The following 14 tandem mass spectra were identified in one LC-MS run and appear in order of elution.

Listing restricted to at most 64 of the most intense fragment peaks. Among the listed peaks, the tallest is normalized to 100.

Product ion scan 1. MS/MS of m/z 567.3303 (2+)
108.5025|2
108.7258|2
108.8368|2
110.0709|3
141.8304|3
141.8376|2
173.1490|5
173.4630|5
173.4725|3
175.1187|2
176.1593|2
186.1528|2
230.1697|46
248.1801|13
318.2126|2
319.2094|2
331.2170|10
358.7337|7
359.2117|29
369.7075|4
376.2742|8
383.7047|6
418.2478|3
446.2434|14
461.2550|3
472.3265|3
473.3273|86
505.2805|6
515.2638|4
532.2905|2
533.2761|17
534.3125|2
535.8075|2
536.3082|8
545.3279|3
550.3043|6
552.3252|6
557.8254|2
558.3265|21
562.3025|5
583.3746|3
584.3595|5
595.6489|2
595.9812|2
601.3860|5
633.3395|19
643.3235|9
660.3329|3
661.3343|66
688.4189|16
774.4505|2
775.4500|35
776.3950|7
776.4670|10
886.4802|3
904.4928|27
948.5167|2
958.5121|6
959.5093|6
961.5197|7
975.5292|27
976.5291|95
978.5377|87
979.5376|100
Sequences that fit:
#1 [TMT6plex]-ESSPAGK[TMT6plex] [0.90]
Precursor error: -2.9 ppm
Matched intensity: 25%
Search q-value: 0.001
Protein match: tRNA pseudouridine(55) synthase (CTHT_0062270, G0SE35)
Species: Chaetomium thermophilum
Fragment assignments:
230.1697 cleaved tag
331.2170 a_1
359.2117 b_1
376.2742 y_1
418.2478 a_2
446.2434 b_2
505.2805 a_3
515.2638 b_3-H2O
533.2761 b_3
558.3265 precursor-H2O 2+
583.3746 y_4-H2O
584.3595 y_4-NH3
601.3860 y_4
688.4189 y_5
775.4500 y_6

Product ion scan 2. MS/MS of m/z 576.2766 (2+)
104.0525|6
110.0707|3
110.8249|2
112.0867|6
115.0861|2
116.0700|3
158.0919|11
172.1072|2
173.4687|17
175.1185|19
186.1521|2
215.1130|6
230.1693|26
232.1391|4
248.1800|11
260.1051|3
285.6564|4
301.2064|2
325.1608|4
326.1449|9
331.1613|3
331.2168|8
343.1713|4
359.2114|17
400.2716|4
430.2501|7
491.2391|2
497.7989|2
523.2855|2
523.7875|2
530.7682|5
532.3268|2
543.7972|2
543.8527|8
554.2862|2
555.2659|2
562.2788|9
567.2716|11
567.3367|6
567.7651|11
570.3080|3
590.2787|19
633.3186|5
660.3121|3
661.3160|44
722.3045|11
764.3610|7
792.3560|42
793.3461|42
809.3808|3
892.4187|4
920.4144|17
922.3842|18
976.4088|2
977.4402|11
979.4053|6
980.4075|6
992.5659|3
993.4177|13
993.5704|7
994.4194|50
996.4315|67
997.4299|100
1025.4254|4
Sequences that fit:
#1 [TMT6plex]-EAC[Carbamidomethyl]AMQGR [0.99]
Precursor error: -3.4 ppm
Matched intensity: 48%
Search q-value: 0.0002
Protein match: non-specific serine/threonine protein kinase (CTHT_0024900, G0S5N5)
Species: Chaetomium thermophilum
Fragment assignments:
104.0525 imm(M)
112.0867 imm(R-NH3)
158.0919 y_1-NH3
175.1185 y_1
215.1130 y_2-NH3
230.1693 cleaved tag
232.1391 y_2
260.1051 internal MQ
331.2168 a_1
343.1713 y_3-NH3
359.2114 b_1
430.2501 b_2
491.2391 y_4
562.2788 y_5
567.2716 precursor-H2O 2+
567.7651 precursor-NH3 2+
590.2787 b_3
633.3186 a_4
661.3160 b_4
722.3045 y_6
764.3610 a_5
792.3560 b_5
793.3461 y_7
892.4187 a_6
920.4144 b_6
977.4402 b_7

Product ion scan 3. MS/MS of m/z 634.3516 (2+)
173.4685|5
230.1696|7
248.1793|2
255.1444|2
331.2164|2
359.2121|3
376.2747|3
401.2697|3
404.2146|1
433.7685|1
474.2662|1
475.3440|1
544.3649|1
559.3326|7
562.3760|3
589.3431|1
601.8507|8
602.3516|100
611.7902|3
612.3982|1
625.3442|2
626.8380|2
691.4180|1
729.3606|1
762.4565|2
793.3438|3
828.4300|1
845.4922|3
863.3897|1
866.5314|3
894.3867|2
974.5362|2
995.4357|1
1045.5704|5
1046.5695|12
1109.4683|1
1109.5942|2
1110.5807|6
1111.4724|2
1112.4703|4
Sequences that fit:
#1 [TMT6plex]-EM[Oxidation]AESVK[TMT6plex] [0.90]
Precursor error: -0.7 ppm
Matched intensity: 63%
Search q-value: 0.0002
Protein match: Dehydrogenase-like protein (CTHT_0011480, G0S0W5)
Species: Chaetomium thermophilum
Fragment assignments:
230.1696 cleaved tag
331.2164 a_1
359.2121 b_1
376.2747 y_1
475.3440 y_2
544.3649 y_3-H2O
562.3760 y_3
602.3516 precursor-CH4SO 2+
625.3442 precursor-H2O 2+
691.4180 y_4
729.3606 b_5-CH4SO
762.4565 y_5
828.4300 b_6-CH4SO
845.4922 y_6-CH4SO

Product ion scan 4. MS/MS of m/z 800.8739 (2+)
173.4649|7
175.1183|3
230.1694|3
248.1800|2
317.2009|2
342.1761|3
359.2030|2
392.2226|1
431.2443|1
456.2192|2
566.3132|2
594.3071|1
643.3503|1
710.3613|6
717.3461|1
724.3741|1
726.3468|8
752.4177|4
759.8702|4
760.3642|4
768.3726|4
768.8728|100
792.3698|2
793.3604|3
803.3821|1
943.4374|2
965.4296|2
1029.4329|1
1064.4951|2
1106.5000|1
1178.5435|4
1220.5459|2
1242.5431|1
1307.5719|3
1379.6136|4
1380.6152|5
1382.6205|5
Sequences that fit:
#1 [TMT6plex]-SNYGM[Oxidation]C[Carbamidomethyl]AVNPSR [0.90]
Precursor error: -0.3 ppm
Matched intensity: 69%
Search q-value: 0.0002
Protein match: Fatty acid synthase subunit beta (CTHT_0037750, G0S867)
Species: Chaetomium thermophilum
Fragment assignments:
175.1183 y_1
230.1694 cleaved tag
317.2009 b_1
342.1761 y_3-NH3
359.2030 y_3
431.2443 b_2
456.2192 y_4-NH3
566.3132 a_3
594.3071 b_3
643.3503 y_6
768.8728 precursor-CH4SO 2+
803.3821 y_7
943.4374 y_9-CH4SO
965.4296 b_7-CH4SO
1029.4329 b_7
1064.4951 b_8-CH4SO
1106.5000 y_10-CH4SO
1178.5435 b_9-CH4SO
1220.5459 y_11-CH4SO
1242.5431 b_9

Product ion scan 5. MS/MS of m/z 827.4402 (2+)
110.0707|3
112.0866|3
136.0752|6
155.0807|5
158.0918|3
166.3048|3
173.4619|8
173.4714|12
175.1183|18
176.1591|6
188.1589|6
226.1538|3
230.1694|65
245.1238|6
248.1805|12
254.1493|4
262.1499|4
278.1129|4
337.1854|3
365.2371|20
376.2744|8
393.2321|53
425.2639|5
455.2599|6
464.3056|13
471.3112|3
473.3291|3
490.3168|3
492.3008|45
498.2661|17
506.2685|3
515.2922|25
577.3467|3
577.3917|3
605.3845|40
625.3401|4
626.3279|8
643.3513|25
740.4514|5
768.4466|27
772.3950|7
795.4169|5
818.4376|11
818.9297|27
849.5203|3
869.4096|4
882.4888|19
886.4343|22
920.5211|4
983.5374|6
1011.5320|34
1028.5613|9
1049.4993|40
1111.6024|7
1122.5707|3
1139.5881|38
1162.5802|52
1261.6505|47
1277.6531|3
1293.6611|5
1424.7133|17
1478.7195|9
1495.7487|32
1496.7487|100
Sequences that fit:
#1 [TMT6plex]-YVLYNEQPGVSR [0.99]
Precursor error: -4.0 ppm
Matched intensity: 72%
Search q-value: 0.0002
Protein match: alcohol dehydrogenase (NADP(+)) (CTHT_0000590, G0RYU3)
Species: Chaetomium thermophilum
Fragment assignments:
112.0866 imm(R-NH3)
136.0752 imm(Y)
155.0807 internal PG
158.0918 y_1-NH3
175.1183 y_1
230.1694 cleaved tag
245.1238 y_2-NH3
254.1493 internal PGV
262.1499 y_2
278.1129 internal YN
365.2371 a_1
393.2321 b_1
464.3056 a_2
492.3008 b_2
498.2661 y_5-NH3
515.2922 y_5
577.3917 a_3
605.3845 b_3
625.3401 y_6-H2O
626.3279 y_6-NH3
643.3513 y_6
740.4514 a_4
768.4466 b_4
772.3950 y_7
818.4376 precursor-H2O 2+
818.9297 precursor-NH3 2+
869.4096 y_8-NH3
882.4888 b_5
886.4343 y_8
983.5374 a_6
1011.5320 b_6
1049.4993 y_9
1122.5707 b_7-NH3
1139.5881 b_7
1162.5802 y_10
1261.6505 y_11
1293.6611 b_9

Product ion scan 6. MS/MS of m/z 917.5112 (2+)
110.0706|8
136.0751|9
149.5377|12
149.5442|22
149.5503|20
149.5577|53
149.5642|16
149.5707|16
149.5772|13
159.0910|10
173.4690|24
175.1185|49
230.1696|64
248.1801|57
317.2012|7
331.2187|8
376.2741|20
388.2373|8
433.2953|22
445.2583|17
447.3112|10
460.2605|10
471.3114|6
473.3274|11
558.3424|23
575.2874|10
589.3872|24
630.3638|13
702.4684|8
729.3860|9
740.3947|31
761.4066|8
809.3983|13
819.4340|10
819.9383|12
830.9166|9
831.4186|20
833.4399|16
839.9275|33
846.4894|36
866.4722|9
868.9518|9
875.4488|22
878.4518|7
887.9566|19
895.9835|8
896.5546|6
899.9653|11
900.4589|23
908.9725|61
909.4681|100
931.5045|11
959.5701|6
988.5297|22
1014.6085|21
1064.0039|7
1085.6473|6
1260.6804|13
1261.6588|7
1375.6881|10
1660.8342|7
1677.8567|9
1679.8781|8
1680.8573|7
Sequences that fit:
#1 [TMT6plex]-SALEMNLPQTSGK[TMT6plex] [0.90]
Precursor error: +0.4 ppm
Matched intensity: 20%
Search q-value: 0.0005
Protein match: Nucleolar protein 56 (CTHT_0018510, G0S2U4)
Species: Chaetomium thermophilum
Fragment assignments:
230.1696 cleaved tag
317.2012 b_1
376.2741 y_1
388.2373 b_2
433.2953 y_2
473.3274 a_3
630.3638 b_4
761.4066 b_5
846.4894 y_6
875.4488 b_6
959.5701 y_7
988.5297 b_7

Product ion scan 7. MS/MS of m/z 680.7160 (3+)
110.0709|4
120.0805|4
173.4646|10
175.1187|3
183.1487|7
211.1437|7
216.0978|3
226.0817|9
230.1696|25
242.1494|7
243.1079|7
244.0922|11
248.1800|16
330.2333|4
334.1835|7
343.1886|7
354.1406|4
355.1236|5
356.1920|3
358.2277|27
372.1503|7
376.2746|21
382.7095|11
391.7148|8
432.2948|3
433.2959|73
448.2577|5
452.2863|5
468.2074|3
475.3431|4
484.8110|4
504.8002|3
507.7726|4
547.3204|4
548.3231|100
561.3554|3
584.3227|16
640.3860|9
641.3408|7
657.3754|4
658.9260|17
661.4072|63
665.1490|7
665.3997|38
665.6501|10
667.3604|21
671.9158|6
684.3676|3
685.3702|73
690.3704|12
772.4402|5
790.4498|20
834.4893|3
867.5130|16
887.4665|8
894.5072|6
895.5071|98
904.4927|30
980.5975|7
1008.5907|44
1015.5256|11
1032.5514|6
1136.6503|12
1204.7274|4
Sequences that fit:
#1 [TMT6plex]-QPETPLLQNEIDGK[TMT6plex] [0.99]
Precursor error: -2.1 ppm
Matched intensity: 77%
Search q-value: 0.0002
Protein match: adenosine deaminase (CTHT_0041000, G0SA49)
Species: Chaetomium thermophilum
Fragment assignments:
183.1487 internal PL-CO
211.1437 internal PL
216.0978 internal NE-CO
226.0817 internal NE-H2O
230.1696 cleaved tag
242.1494 internal LQ
243.1079 internal QN
244.0922 internal NE
330.2333 a_1
354.1406 internal QNE-H2O
356.1920 internal LQN
358.2277 b_1
372.1503 internal QNE
376.2746 y_1
433.2959 y_2
452.2863 internal PLLQ
507.7726 y_7-H2O 2+
548.3231 y_3
584.3227 b_3
657.3754 a_4
661.4072 y_4
667.3604 b_4-H2O
685.3702 b_4
772.4402 y_5-H2O
790.4498 y_5
867.5130 a_6
887.4665 y_6-NH3
895.5071 b_6
904.4927 y_6
980.5975 a_7
1008.5907 b_7
1015.5256 y_7-NH3
1032.5514 y_7
1136.6503 b_8

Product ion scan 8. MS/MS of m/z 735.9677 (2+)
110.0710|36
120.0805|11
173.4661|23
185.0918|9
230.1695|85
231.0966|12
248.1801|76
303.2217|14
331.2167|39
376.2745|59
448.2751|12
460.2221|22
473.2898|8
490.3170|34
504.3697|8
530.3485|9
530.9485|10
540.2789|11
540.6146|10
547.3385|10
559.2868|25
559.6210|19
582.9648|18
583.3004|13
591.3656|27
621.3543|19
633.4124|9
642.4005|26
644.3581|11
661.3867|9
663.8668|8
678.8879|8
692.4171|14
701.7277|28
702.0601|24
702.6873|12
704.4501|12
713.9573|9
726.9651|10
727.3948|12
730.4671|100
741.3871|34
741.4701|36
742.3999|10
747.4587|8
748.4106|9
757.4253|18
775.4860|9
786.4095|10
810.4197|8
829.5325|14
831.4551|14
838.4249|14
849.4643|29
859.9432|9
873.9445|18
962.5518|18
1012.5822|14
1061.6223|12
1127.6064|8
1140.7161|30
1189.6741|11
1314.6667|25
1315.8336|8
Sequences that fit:
#1 [TMT6plex]-TPTLVPGLSK[TMT6plex] [0.99]
Precursor error: -1.0 ppm
Matched intensity: 33%
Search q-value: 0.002
Protein match: Putative regulator of chromosome condensation protein (CTHT_0044600, G0S954)
Species: Chaetomium thermophilum
Fragment assignments:
230.1695 cleaved tag
303.2217 a_1
331.2167 b_1
376.2745 y_1
633.4124 y_4
642.4005 b_4
726.9651 precursor-H2O 2+
730.4671 y_5
741.4701 b_5
829.5325 y_6
1140.7161 y_9

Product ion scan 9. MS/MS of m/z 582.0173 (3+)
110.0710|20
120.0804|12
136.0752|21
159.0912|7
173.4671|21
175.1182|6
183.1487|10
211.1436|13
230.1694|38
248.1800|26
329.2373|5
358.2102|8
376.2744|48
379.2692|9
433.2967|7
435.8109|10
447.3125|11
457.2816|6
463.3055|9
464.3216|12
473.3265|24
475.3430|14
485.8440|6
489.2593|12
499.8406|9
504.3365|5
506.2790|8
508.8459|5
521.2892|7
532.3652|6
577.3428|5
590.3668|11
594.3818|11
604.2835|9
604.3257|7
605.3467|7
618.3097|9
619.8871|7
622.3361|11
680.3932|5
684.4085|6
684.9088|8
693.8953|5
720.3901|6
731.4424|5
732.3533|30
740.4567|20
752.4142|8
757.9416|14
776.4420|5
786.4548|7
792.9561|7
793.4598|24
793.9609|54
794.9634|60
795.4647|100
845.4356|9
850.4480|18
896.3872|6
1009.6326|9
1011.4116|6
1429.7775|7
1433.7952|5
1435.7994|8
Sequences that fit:
#1 [TMT6plex]-FEVFVC[Carbamidomethyl]K[TMT6plex]K[TMT6plex] [0.90]
Precursor error: -3.5 ppm
Matched intensity: 16%
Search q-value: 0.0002
Protein match: Probable lysine--tRNA ligase, cytoplasmic (CTHT_0044380, G0S934)
Species: Chaetomium thermophilum
Fragment assignments:
120.0804 imm(F)
230.1694 cleaved tag
376.2744 y_1
506.2790 b_2
605.3467 b_3
619.8871 y_6 2+
684.4085 y_7 2+
684.9088 y_7 2+ 13C
752.4142 b_4

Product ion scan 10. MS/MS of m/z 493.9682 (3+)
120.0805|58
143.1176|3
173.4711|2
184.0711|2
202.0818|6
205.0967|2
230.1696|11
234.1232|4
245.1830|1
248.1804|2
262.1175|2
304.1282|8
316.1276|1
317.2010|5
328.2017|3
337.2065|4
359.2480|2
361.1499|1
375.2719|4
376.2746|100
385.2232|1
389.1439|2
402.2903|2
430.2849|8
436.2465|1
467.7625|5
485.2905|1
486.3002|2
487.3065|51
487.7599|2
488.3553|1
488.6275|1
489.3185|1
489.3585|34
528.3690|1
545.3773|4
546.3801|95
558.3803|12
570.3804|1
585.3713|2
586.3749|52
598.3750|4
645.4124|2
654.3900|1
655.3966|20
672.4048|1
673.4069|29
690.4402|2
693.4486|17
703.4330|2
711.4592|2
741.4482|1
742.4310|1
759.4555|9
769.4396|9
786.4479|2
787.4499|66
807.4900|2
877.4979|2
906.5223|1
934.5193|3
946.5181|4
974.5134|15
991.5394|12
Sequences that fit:
#1 [TMT6plex]-SLGVSNFGIK[TMT6plex] [0.99]
Precursor error: -2.4 ppm
Matched intensity: 89%
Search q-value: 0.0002
Protein match: Reductase-like protein (CTHT_0035900, G0S725)
Species: Chaetomium thermophilum
Fragment assignments:
120.0805 imm(F)
184.0711 internal SN-H2O
202.0818 internal SN
205.0967 internal FG
230.1696 cleaved tag
234.1232 internal NF-CO
245.1830 y_2 2+
262.1175 internal NF
317.2010 b_1
359.2480 y_1-NH3
376.2746 y_1
402.2903 a_2
430.2849 b_2
487.3065 b_3
489.3585 y_2
528.3690 y_3-H2O
546.3801 y_3
558.3803 a_4
586.3749 b_4
645.4124 a_5
655.3966 b_5-H2O
673.4069 b_5
693.4486 y_4
759.4555 a_6
769.4396 b_6-H2O
787.4499 b_6
807.4900 y_5
877.4979 y_6-NH3
906.5223 a_7
934.5193 b_7
974.5134 b_8-NH3
991.5394 b_8

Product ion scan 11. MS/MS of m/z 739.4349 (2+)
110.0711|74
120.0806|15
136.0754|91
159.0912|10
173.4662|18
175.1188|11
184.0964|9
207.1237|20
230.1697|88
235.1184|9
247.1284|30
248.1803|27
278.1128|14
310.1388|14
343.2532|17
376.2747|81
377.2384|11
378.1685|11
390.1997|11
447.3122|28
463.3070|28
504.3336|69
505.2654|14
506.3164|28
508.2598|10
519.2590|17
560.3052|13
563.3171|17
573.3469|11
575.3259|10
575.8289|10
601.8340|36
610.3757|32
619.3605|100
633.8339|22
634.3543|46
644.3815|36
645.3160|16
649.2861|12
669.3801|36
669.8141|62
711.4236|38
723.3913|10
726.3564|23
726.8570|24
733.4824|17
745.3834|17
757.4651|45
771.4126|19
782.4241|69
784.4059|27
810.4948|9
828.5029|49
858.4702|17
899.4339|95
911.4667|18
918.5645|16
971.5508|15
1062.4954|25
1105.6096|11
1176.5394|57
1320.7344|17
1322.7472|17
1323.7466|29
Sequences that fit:
#1 [TMT6plex]-C[Carbamidomethyl]GIGQLIMK[TMT6plex] [0.90]
Precursor error: -0.7 ppm
Matched intensity: 15%
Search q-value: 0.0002
Protein match: Arylalkylamine N-acetyltransferase-like protein (CTHT_0029640, G0S8E9)
Species: Chaetomium thermophilum
Fragment assignments:
230.1697 cleaved tag
376.2747 y_1
390.1997 b_1
560.3052 b_3
733.4824 y_4
745.3834 b_5
858.4702 b_6
918.5645 y_6
971.5508 b_7

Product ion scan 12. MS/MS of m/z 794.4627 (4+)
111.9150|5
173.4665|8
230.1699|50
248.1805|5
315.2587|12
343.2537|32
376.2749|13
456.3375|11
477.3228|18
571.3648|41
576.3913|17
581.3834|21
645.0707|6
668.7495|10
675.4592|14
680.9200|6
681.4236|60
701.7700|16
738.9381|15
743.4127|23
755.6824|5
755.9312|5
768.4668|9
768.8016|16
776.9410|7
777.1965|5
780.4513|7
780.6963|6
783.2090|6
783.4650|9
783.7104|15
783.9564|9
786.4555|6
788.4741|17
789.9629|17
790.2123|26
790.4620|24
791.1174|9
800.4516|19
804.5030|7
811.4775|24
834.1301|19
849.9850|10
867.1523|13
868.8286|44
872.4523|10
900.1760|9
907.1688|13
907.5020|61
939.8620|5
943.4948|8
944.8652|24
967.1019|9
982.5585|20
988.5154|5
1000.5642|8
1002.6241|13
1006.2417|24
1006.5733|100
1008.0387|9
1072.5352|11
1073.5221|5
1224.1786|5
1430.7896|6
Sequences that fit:
#1 [TMT6plex]-IIDGDEAEVAK[TMT6plex]VDAEK[TMT6plex]EVVTK[TMT6plex] [0.99]
Precursor error: +0.3 ppm
Matched intensity: 73%
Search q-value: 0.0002
Protein match: Major facilitator superfamily (MFS) profile domain-containing protein (CTHT_0057310, G0SCI1)
Species: Chaetomium thermophilum
Fragment assignments:
230.1699 cleaved tag
315.2587 a_1
343.2537 b_1
376.2749 y_1
456.3375 b_2
477.3228 y_2
571.3648 b_3
576.3913 y_3
581.3834 y_6 2+
645.0707 y_11 3+
668.7495 y_12 3+
675.4592 y_4
681.4236 y_8 2+
701.7700 y_13 3+
738.9381 y_9 2+
743.4127 b_5
768.4668 y_15 3+
768.8016 y_15 3+ 13C
788.4741 y_10 2+
789.9629 precursor-H2O 4+
790.2123 precursor-NH3 4+
790.4620 precursor-NH3 4+ 13C
791.1174 b_16 3+
800.4516 b_11 2+
804.5030 y_5
811.4775 y_16 3+
834.1301 b_17 3+
849.9850 b_12 2+
867.1523 b_18 3+
868.8286 y_18 3+
872.4523 b_6
900.1760 b_19 3+
907.1688 y_19 3+
907.5020 b_13 2+
943.4948 b_7
944.8652 y_20 3+
967.1019 y_11 2+
1002.6241 y_12 2+
1072.5352 b_8

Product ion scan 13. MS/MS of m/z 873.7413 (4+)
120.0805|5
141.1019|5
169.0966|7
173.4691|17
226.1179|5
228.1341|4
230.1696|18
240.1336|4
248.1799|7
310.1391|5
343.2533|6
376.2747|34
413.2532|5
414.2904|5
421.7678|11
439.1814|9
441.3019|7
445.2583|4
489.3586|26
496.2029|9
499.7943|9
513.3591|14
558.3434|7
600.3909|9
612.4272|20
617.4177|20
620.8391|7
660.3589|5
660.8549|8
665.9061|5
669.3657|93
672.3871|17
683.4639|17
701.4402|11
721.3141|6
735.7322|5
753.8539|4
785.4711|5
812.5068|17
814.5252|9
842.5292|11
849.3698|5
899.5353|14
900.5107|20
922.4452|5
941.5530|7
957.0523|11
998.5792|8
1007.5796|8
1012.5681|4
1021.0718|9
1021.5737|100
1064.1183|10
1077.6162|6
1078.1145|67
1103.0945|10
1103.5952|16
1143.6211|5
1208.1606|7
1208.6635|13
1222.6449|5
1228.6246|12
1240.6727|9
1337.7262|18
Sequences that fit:
#1 [TMT6plex]-IAVVAEEGDDITK[TMT6plex]LEIPPDEGPQQLK[TMT6plex] [0.99]
Precursor error: -0.5 ppm
Matched intensity: 73%
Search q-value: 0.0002
Protein match: Pyruvate dehydrogenase complex protein X component, mitochondrial (CTHT_0025050, G0S5Q0)
Species: Chaetomium thermophilum
Fragment assignments:
226.1179 internal PQ
230.1696 cleaved tag
310.1391 internal PPD
343.2533 b_1
376.2747 y_1
413.2532 y_5-NH3 2+
414.2904 b_2
421.7678 y_5 2+
439.1814 internal PPDE
489.3586 y_2
496.2029 internal PPDEG
513.3591 b_3
600.3909 y_3-NH3
612.4272 b_4
617.4177 y_3
620.8391 y_9 2+
660.3589 y_10-H2O 2+
660.8549 y_10-NH3 2+
669.3657 y_10 2+
683.4639 b_5
701.4402 internal TK[TMT6plex]LE
812.5068 b_6
842.5292 y_5
900.5107 b_13 2+
941.5530 b_7
957.0523 b_14 2+
998.5792 b_8
1012.5681 b_15-H2O 2+
1021.5737 b_15 2+
1078.1145 b_16 2+
1143.6211 y_8
1228.6246 b_10
1240.6727 y_9
1337.7262 y_10

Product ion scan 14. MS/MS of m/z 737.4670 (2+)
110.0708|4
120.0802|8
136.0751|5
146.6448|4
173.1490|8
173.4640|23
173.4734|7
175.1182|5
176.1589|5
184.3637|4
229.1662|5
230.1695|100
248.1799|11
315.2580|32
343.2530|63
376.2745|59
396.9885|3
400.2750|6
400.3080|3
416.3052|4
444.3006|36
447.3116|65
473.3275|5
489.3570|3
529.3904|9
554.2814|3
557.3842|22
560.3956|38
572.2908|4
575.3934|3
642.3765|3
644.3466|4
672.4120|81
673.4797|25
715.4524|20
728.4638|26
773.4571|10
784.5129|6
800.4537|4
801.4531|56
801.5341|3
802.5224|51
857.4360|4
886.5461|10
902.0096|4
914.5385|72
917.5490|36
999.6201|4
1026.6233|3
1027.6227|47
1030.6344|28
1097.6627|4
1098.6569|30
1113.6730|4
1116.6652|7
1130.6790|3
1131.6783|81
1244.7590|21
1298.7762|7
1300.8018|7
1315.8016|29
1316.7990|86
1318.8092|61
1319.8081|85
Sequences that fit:
#1 [TMT6plex]-ITLDELIAK[TMT6plex] [0.99]
Precursor error: -1.7 ppm
Matched intensity: 68%
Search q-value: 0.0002
Protein match: Multifunctional tryptophan biosynthesis protein (CTHT_0070860, G0SFH6)
Species: Chaetomium thermophilum
Fragment assignments:
230.1695 cleaved tag
315.2580 a_1
343.2530 b_1
376.2745 y_1
416.3052 a_2
444.3006 b_2
447.3116 y_2
529.3904 a_3
557.3842 b_3
560.3956 y_3
672.4120 b_4
673.4797 y_4
728.4638 precursor-H2O 2+
773.4571 a_5
784.5129 y_5-H2O
801.4531 b_5
802.5224 y_5
886.5461 a_6
914.5385 b_6
917.5490 y_6
999.6201 a_7
1027.6227 b_7
1030.6344 y_7
1098.6569 b_8
1113.6730 y_8-H2O
1131.6783 y_8

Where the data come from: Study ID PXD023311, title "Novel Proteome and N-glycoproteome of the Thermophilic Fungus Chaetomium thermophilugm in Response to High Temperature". Sample from Thermochaetoides thermophila. The sample: strain: CGMCC 3.17990; material: mycelium; medium: CCM medium; time: 3 days growth; temperature: 30, 50 and 55 °C mixed in one TMT set; fraction: 9. Cleavage enzyme: trypsin. Setup: Q Exactive Plus, HCD.